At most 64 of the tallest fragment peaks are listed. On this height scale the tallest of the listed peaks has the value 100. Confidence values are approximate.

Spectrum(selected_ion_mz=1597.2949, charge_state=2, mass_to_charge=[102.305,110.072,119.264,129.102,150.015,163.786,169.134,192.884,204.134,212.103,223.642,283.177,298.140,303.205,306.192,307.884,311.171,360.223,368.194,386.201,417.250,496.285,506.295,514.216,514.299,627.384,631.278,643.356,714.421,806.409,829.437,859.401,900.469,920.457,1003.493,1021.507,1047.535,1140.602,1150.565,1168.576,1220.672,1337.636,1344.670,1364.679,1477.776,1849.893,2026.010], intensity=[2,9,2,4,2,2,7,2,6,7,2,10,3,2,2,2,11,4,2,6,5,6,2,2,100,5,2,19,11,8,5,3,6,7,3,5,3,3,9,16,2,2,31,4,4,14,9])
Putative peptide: (pyro)-QVVPVHYNTFPVIEQDPEAFADSLPGGVGK (confidence 0.99)
Mods: cyclisation to pyroglutamate on the N-terminus; Mass error: -0.5 ppm; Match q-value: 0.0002; Protein's organism: Bacillus subtilis; Order not shown by the fragments: Q1-V5, P11-V12, E14-D16, P17-A19, G29-K30
Annotation:
  110.07 imm. H
  129.10 y1-H2O+
  204.13 y2+
  212.10 int PGG
  298.14 int PEA
  303.21 y3+
  311.17 int PGGV
  360.22 y4+
  368.19 int PGGVG
  417.25 y5+
  506.30 b5+
  514.30 y6+
  627.38 y7+
  643.36 b6+
  714.42 y8+
  806.41 b7+
  829.44 y9+
  900.47 y10+
  920.46 b8+
  1003.49 b9-H2O+
  1021.51 b9+
  1047.54 y11+
  1150.57 b10-H2O+
  1168.58 b10+
  1344.67 y14+
  1364.68 b12+
  1477.78 b13+
  1849.89 b16+
  2026.01 y20+

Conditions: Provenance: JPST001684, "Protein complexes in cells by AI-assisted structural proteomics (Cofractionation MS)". Biological source: Bacillus subtilis subsp. subtilis str. 168. Sample conditions: strain: 168. The proteins were cleaved with trypsin. Measured on Q Exactive.